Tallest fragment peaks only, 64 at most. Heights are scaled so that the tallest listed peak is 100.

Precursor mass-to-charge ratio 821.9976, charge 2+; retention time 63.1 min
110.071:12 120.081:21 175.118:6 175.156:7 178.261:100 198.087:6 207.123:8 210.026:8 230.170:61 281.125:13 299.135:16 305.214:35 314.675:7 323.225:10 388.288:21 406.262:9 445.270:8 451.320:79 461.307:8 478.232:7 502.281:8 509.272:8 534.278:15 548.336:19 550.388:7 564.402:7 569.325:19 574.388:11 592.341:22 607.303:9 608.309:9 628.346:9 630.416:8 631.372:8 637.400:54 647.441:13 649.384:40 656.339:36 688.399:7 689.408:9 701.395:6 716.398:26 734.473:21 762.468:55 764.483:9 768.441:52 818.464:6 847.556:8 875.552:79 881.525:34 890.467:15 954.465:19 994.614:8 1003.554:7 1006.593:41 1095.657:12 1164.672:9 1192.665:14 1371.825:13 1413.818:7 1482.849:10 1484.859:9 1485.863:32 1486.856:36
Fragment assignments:
451.320,y1
637.400,y2
768.441,y3
881.525,y4
994.614,y5
1095.657,y6
764.483,y7^2
548.336,b2
649.384,b3
762.468,b4
875.552,b5
1006.593,b6
1192.665,b7
631.372,b3-H2O
734.473,a4
847.556,a5
1164.672,a7
647.441,K[+304.2071]TI internal
305.214,intact tag
Proposed peptide: DK[+304.2071]TIIMWK[+304.2071]
Posterior probability: 0.99
Modified residues: a TMTpro tag on K2 and a TMTpro tag on K8; Formula: C64[13C]14H129N13[15N]4O18S; Calculated monoisotopic mass: 1641.9773 Da; Precursor mass error: +2.0 ppm; Explained intensity: 46%; Backbone bonds with an ion: 7 of 7; Source protein: Small ribosomal subunit protein RACK1 (Rack1, P68040); Species: Mus musculus; Observed mass: 1641.981 Da; Order not shown by the fragments: none

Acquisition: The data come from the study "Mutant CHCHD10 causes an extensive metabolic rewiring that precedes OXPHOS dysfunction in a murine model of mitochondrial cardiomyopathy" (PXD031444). In terms of species, the sample is from Mus musculus. Experimental condition: material: heart. Protease for the digest: trypsin. The instrument in this experiment was Orbitrap Fusion Lumos; ions were fragmented by HCD.